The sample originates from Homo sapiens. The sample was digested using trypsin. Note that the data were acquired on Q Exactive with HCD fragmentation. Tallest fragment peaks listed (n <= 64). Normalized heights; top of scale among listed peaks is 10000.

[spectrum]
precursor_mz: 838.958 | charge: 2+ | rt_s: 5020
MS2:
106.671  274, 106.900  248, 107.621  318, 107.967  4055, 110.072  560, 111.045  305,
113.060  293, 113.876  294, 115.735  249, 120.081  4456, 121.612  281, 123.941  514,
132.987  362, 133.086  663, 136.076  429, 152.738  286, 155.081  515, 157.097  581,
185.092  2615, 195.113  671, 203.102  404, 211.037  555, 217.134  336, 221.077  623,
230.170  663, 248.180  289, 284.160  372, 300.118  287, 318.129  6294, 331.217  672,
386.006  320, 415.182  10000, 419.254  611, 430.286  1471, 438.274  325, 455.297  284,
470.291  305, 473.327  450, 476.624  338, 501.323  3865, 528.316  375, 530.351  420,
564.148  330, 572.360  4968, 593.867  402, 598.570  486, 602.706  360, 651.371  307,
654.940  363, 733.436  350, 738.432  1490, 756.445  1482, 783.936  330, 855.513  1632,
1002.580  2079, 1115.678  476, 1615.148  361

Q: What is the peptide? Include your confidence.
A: [TMT6plex]-TVAAPSVFIFPPSD (confidence 99%)

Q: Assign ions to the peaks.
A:
| m/z | ion |
|---|---|
| 221.08 | y2+ |
| 318.13 | y3+ |
| 415.18 | y4+ |
| 331.22 | b1+ |
| 430.29 | b2+ |
| 501.32 | b3+ |
| 572.36 | b4+ |
| 756.45 | b6+ |
| 855.51 | b7+ |
| 1002.58 | b8+ |
| 300.12 | y3-H2O+ |
| 738.43 | b6-H2O+ |
| 473.33 | a3+ |
| 157.10 | int. PS-CO |
| 185.09 | int. PS |
| 195.11 | int. PP |
| 284.16 | int. PSV |
| 120.08 | immonium F |
| 230.17 | cleaved tag |

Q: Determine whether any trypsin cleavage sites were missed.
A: No site was missed.

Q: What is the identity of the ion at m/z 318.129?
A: The peak at m/z 318.129 comes from y3+, that is, the last 3 residues (PSD), charge 1+.

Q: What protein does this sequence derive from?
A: Immunoglobulin kappa constant (IGKC, P01834), residues 2 to 15 (shared; other genes: 1).